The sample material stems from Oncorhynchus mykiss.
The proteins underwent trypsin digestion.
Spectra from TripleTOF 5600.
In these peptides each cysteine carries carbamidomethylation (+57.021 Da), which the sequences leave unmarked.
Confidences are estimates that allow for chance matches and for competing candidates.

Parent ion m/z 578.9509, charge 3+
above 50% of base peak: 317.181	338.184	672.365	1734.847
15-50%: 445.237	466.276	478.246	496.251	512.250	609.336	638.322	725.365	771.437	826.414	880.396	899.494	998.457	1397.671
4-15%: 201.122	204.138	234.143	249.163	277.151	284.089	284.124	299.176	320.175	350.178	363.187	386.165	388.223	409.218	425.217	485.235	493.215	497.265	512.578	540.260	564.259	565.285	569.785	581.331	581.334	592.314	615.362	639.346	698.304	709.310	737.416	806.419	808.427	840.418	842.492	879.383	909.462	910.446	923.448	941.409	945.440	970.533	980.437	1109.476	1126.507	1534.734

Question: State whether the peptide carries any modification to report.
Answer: No, nothing to report.

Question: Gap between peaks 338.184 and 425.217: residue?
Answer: Observed difference: 87.033. Matching residue: serine (S). Residue mass: 87.032.

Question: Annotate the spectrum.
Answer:
1734.847	p
338.184	b3
998.457	y9
638.322	y5
609.336	b6
725.365	y6
466.276	y3
478.246	b5-H2O
496.251	b5
826.414	y7
1397.671	y13
512.250	y14+++
320.175	b3-H2O
1126.507	y10
425.217	b4
409.218	internal-LHSA
363.187	y6++
1534.734	y14
980.437	y9-H2O
540.260	b11-H2O++
1109.476	y10-NH3
201.122	b2

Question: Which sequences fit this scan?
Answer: SLHSAIQGDTSGDYRK
Confidence: 0.99